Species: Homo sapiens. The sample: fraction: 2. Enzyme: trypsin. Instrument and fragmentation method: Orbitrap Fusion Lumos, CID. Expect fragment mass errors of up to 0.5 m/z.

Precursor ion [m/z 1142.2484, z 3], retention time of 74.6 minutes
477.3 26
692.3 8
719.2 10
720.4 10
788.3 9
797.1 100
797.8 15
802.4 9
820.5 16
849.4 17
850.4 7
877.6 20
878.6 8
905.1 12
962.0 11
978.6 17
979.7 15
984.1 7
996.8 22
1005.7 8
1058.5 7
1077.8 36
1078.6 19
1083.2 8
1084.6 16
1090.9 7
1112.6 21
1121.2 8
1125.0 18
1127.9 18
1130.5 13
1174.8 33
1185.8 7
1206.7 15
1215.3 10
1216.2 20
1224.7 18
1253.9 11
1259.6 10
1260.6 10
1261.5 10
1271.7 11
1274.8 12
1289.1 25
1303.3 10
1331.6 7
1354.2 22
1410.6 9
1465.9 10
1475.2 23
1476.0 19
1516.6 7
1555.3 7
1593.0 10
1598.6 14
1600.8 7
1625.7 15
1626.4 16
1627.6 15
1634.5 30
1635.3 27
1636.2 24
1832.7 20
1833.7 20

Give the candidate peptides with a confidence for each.
(+229.16)-SC(+57.02)SGVEFSTSGSSNTDTGK(+229.16)VTGTLETK(+229.16)
Confidence: 0.99

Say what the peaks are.
477.3 -> y(2) or b(2) | 719.2 -> y(4) or y(17) 3+ | 720.4 -> b(5) | 797.1 -> y(11) 2+ | 802.4 -> y(5)-H2O | 820.5 -> y(5) | 849.4 -> b(6) | 877.6 -> y(6) | 878.6 -> y(6) isotope | 905.1 -> y(13) 2+ | 962.0 -> y(14) 2+ | 978.6 -> y(7) | 1005.7 -> y(15) 2+ | 1077.8 -> y(17) 2+ or y(8) | 1121.2 -> y(18) 2+ | 1174.8 -> b(19) 2+ | 1215.3 -> y(20) 2+ or b(20)-H2O 2+ | 1271.7 -> b(10) | 1274.8 -> b(21) 2+ | 1289.1 -> y(21) 2+ | 1303.3 -> b(22) 2+ | 1410.6 -> b(24) 2+ | 1465.9 -> b(25)-H2O 2+ or y(25)-H2O 2+ | 1475.2 -> b(25) 2+ or y(25) 2+ | 1593.0 -> y(11) | 1832.7 -> b(16) | 1833.7 -> b(16) isotope

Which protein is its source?
Non-selective voltage-gated ion channel VDAC2 (VDAC2, P45880), residues 46 to 72.

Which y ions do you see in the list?
y5, y6, y7, y11, y13, y14, y15, y18 and y21.

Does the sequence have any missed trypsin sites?
The count is 1, after K19.

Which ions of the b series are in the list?
b5, b6, b10, b16, b19, b21, b22 and b24.